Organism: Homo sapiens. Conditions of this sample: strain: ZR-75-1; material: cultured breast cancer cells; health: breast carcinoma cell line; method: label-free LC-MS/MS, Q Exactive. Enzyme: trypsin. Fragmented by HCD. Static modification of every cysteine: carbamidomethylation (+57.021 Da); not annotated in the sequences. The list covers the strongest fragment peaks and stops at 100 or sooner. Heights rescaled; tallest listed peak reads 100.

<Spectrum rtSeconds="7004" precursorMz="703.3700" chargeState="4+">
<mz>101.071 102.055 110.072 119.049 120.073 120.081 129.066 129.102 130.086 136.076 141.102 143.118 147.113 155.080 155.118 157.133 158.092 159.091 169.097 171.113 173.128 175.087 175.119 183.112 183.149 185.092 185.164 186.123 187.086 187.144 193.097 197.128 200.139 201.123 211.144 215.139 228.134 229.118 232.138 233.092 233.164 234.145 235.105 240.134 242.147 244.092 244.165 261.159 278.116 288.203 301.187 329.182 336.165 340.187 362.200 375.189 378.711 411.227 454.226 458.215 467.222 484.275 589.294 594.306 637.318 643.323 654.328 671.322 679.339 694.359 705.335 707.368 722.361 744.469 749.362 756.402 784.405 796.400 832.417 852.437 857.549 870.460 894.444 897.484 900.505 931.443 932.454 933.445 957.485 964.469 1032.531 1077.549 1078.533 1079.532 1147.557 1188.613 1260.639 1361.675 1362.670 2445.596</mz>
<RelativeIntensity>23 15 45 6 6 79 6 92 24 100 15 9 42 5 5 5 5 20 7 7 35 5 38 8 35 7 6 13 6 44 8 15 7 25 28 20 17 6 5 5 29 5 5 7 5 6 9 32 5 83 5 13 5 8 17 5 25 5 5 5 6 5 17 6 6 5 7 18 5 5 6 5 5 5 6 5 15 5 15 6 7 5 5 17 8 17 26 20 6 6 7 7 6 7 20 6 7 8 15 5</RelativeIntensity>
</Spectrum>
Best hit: YNKQHIIPLENVTIDSIKDEGDLR
Estimated confidence: 99%
Theoretical neutral mass: 2809.4610 Da
Precursor mass error: -3.6 ppm
Intensity explained: 32%
From protein: Pleckstrin homology domain-containing family F member 2 (PLEKHF2, Q9H8W4)
Residues: 74-97
Organism: Homo sapiens
Precursor neutral mass: 2809.451 Da
Stretches of unproven order: Y1-N2, K3-H5, P8-L9, E10-V12, S16-I17, K18-D19, E20-D22
Marked peaks: 136.076 is imm(Y), 288.203 is y2, 110.072 is imm(H), 175.119 is y1, 101.071 is imm(Q), 1147.557 is y10, 671.322 is b5, 897.484 is b7, 589.294 is y5, 784.405 is b6, 832.417 is y7, 102.055 is imm(E), 340.187 is internal-PLE, 1361.675 is y12, 1032.531 is y9, 1260.639 is y11, 957.485 is y17^2, 852.437 is y15^2, 336.165 is b5^2, 722.361 is y13-NH3^2, 158.092 is y1-NH3, 454.226 is internal-PLEN, 278.116 is b2